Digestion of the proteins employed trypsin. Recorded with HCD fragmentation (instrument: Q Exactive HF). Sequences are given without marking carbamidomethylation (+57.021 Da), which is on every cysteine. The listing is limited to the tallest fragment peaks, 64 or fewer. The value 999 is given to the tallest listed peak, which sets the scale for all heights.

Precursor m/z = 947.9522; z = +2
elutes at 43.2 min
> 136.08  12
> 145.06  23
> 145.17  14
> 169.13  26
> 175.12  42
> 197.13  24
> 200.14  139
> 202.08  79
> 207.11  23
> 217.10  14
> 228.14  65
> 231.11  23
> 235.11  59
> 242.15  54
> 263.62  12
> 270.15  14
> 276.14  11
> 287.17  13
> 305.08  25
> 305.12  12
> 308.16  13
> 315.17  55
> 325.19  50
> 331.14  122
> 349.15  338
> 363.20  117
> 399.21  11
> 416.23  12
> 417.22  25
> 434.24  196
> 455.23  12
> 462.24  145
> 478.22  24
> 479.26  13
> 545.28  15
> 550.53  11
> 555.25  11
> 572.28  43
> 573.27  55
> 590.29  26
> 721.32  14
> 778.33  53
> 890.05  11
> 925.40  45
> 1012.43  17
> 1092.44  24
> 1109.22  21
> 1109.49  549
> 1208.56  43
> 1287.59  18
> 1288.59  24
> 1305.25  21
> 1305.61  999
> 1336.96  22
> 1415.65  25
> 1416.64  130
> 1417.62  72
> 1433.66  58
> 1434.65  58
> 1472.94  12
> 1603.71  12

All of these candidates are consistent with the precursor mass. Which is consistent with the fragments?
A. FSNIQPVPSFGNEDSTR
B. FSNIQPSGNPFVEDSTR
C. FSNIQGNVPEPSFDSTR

The peptide is FSNIQPVPSFGNEDSTR (A). Looking at matched b and y ions, we get 16 for A, 10 for B and 9 for C.

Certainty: very high
Annotation:
internal PV-28 169.13
y1 175.12
internal PV 197.13
internal NI-28 200.14
internal SN 202.08
a2 207.11
b2-18 217.10
internal NI 228.14
b2 235.11
internal IQ 242.15
internal SNI 315.17
internal QPV 325.19
b3-18 331.14
b3 349.15
y3 363.20
a4 434.24
b4 462.24
y4 478.22
y10^2+ 555.25
b5-18 572.28
b5-17 573.27
b5 590.29
y6 721.32
y7 778.33
y8 925.40
y9 1012.43
y10-17 1092.44
y10 1109.49
y11 1208.56
y12-18 1287.59
y12-17 1288.59
y12 1305.61
y13-18 1415.65
y13-17 1416.64
y13 1433.66